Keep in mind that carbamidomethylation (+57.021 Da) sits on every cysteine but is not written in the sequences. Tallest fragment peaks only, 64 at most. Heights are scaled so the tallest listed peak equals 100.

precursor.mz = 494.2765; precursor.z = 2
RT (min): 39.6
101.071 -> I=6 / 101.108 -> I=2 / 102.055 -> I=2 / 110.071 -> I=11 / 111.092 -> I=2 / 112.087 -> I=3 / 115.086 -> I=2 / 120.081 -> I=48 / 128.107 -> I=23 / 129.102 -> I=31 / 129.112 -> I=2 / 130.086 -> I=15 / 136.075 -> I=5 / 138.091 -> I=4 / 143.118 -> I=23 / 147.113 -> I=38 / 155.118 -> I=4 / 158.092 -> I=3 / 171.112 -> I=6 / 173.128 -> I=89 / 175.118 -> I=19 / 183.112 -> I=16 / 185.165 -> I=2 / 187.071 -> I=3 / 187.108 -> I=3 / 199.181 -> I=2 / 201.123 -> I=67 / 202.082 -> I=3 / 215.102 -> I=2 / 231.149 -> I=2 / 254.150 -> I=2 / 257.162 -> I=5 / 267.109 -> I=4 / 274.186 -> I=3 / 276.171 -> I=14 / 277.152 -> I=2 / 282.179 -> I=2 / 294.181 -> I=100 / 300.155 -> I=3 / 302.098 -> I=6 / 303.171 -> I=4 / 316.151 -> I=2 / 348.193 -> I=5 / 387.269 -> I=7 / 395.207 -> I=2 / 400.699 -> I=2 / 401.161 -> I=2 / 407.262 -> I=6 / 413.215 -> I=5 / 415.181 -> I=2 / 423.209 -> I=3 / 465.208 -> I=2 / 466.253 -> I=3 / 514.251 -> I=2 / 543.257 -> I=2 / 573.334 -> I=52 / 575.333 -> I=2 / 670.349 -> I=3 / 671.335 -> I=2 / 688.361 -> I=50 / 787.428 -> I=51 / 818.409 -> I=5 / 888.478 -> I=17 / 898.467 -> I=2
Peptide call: VTVDGEIVR (secure, 99%)
Mods: none; Formula: C42H74N12O15; Mass error: -1.2 ppm; Share of listed intensity explained: 51%; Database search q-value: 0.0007; Observed mass: 986.538 Da; Residues the ladder does not order: G5-E6
Interpreted peaks: 175.118 is y1 | 274.186 is y2 | 387.269 is y3 | 573.334 is y5 | 688.361 is y6 | 787.428 is y7 | 888.478 is y8 | 201.123 is b2 | 158.092 is y1-17 | 257.162 is y2-17 | 670.349 is y6-18 | 671.335 is y6-17 | 183.112 is b2-18 | 282.179 is b3-18 | 173.128 is a2 | 187.071 is internal GE | 187.108 is internal VD-28 | 215.102 is internal VD | 300.155 is internal GEI | 302.098 is internal DGE | 316.151 is internal TVD | 415.181 is internal DGEI | 102.055 is imm(E) | 112.087 is imm(R-17) | 129.112 is imm(R)

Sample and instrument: The protease here was trypsin. Acquisition: HCD on Q Exactive HF.